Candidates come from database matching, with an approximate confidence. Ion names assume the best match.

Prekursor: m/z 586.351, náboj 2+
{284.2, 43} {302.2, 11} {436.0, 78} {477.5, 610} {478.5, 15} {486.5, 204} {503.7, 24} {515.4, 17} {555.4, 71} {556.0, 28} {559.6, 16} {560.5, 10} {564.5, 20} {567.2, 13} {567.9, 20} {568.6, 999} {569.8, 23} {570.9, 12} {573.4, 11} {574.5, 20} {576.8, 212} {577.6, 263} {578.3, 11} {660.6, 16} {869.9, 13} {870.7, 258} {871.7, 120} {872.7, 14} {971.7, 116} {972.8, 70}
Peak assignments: b3-18 = 284.2 | y8^2 = 436.0 | y9-18^2 = 477.5 | y9^2 = 486.5 | a6 = 555.4 | precursor-18^2 = 577.6 | y8 = 870.7 | y8 M+1 = 871.7 | y9 = 971.7 | y9 M+1 = 972.8
Possible identities:
- VTTPIATDILK - 0.90
Mods: none
Explained intensity: 55%
Bonds covered: 2 of 10
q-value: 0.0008
Source protein: Glucan endo-1,3-beta-D-glucosidase (SELMODRAFT_88150, D8RA19)
Protein's organism: Selaginella moellendorffii
Order not shown by the fragments: V1-T2, P4-K11

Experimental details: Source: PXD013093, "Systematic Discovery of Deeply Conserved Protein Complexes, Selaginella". Derived from Selaginella moellendorffii. Enzyme used for proteolysis: trypsin. Note that the instrument was Orbitrap Fusion Lumos. MS2 resolution: low (0.5 m/z tolerance).